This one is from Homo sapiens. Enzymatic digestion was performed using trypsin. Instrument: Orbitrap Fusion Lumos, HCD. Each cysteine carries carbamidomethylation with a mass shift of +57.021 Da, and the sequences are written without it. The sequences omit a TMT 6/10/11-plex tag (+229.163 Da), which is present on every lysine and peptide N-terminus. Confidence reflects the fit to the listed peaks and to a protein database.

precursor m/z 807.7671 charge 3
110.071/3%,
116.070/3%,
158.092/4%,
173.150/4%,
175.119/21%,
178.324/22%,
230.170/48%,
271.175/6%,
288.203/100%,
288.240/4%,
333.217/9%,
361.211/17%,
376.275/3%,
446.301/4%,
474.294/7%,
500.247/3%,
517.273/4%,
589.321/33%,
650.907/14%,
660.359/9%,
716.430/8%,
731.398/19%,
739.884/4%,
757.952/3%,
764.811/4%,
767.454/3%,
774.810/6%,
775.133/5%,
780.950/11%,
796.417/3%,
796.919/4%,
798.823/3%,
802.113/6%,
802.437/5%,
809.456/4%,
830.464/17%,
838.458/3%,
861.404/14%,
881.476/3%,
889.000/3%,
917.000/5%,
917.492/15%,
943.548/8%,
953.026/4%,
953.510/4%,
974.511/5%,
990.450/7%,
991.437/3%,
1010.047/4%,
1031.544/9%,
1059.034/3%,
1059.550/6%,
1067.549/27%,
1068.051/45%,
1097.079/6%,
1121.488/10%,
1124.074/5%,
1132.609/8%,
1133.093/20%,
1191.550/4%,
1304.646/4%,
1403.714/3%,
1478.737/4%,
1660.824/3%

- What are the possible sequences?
  MLDAAVIKMEGGTENDLR, 0.99

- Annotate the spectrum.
  175.119 (y_1), 288.203 (y_2), 517.273 (y_4), 861.404 (y_8), 990.450 (y_9), 1121.488 (y_10), 1478.737 (y_11), 739.884 (y_11²⁺), 796.417 (y_12²⁺), 881.476 (y_14²⁺), 917.000 (y_15²⁺), 974.511 (y_16²⁺), 361.211 (b_1), 474.294 (b_2), 589.321 (b_3), 660.359 (b_4), 731.398 (b_5), 830.464 (b_6), 943.548 (b_7), 650.907 (b_8²⁺), 716.430 (b_9²⁺), 780.950 (b_10²⁺), 809.456 (b_11²⁺), 953.026 (b_14²⁺), 1010.047 (b_15²⁺), 1067.549 (b_16²⁺), 158.092 (y_1-NH3), 271.175 (y_2-NH3), 500.247 (y_4-NH3), 1059.034 (b_16-NH3²⁺), 333.217 (a_1), 446.301 (a_2), 230.170 (cleaved tag), 796.919 (y_12²⁺ M+1), 1068.051 (b_16²⁺ M+1)